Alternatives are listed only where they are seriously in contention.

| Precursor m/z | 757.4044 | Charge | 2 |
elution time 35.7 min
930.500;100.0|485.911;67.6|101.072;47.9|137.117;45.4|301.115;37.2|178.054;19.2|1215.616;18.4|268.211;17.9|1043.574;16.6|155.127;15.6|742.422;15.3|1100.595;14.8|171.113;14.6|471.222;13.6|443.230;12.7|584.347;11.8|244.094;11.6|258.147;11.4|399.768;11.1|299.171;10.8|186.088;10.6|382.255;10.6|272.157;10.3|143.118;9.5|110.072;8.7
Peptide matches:
1) IGQDGISTSATTNLK[Label:13C(6)15N(2)] (very strong, 99%)
Modifications: a heavy SILAC label on K15; Calculated monoisotopic mass: 1512.7875 Da; Intensity explained: 77%; Backbone bonds with an ion: 10 of 14; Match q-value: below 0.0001; From protein: Apolipoprotein B-100 (APOB, P04114); Residues: 1647-1661; Neutral mass: 1512.794 Da; Residues whose order the peaks leave open: I1-G2, S7-T8, S9-A10
Marked peaks: immonium Q = 101.072, y1-H2O = 137.117, a2 = 143.118, y1 = 155.127, b2 = 171.113, internal GQ = 186.088, internal QD = 244.094, internal GIS = 258.147, y2 = 268.211, b3 = 299.171, internal GQD = 301.115, y3 = 382.255, b5 = 471.222, y5 = 584.347, y7 = 742.422, y9 = 930.500, y10 = 1043.574, y11 = 1100.595, y12 = 1215.616

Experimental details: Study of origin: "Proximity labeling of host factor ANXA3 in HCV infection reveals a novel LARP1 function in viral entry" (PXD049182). SILAC-labeled Huh7.5 cells, biotin labeling, streptavidin pull-down of mixed light/heavy lysates, SDS-PAGE and in-gel trypsin digestion; nanoAcquity C18 60 min gradient, Q Exactive DDA top15 HCD. Experimental condition: organism: Homo sapiens; hepatitis C virus; strain: Huh7.5; material: cell lysate streptavidin pull-down; extract: biotinylated proteins, streptavidin enrichment, in-gel trypsin digest. Digestion protease: trypsin. Mass spectrometer Q Exactive, fragmentation HCD.